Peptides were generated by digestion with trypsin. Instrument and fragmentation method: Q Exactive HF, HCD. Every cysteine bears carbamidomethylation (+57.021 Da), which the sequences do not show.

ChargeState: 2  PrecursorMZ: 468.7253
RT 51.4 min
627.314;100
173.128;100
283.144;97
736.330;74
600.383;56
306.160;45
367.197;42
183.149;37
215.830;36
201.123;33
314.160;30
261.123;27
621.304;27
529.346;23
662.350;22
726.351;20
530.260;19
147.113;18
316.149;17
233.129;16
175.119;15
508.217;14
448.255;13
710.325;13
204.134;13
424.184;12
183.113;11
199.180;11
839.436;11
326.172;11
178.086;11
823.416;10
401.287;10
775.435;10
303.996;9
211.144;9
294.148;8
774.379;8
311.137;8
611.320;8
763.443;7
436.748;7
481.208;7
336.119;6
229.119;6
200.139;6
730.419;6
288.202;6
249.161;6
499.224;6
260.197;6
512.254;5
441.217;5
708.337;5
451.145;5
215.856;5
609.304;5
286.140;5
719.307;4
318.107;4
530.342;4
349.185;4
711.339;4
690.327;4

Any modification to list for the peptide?
None to report.

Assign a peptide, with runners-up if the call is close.
SLDLSDMR
Confidence: very strong, 98%

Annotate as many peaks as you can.
173.128: a2, 175.119: y1, 183.113: b2-18, 201.123: b2, 306.160: y2, 316.149: b3, 508.217: y4, 621.304: y5, 719.307: y6-17, 736.330: y6
Likely also present: DGYAQILR [z=2] - 288.202: y2, 336.119: b3, 401.287: y3, 529.346: y4, 600.383: y5, 763.443: y6